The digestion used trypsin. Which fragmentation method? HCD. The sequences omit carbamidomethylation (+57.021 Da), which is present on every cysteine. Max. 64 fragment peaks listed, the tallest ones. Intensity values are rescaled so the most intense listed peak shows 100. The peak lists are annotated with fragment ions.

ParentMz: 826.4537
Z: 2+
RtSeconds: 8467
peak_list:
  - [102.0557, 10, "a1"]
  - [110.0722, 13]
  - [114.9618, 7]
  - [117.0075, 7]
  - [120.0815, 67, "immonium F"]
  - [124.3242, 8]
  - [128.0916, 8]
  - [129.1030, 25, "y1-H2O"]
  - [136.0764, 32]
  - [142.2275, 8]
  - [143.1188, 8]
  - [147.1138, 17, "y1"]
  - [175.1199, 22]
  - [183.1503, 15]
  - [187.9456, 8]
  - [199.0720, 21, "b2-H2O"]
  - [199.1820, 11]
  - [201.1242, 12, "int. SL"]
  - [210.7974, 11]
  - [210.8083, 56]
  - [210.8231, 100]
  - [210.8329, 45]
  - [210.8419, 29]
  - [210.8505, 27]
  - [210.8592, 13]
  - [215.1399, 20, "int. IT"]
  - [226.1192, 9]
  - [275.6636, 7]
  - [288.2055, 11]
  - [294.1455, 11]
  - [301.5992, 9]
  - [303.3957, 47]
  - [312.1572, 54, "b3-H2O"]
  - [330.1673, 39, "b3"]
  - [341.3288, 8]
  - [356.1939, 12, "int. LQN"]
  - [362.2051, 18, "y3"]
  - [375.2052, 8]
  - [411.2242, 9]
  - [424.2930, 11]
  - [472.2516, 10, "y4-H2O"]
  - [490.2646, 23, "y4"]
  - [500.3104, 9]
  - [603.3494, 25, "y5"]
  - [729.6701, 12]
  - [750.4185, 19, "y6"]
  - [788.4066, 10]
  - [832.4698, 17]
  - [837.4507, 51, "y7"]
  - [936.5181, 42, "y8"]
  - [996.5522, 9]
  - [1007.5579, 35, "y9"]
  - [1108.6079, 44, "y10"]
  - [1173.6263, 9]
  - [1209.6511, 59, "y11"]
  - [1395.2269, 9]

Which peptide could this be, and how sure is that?
ESLITTAVSFLQNTK - secure

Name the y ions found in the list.
y1, y3, y4, y5, y6, y7, y8, y9, y10 and y11.

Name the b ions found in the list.
b3.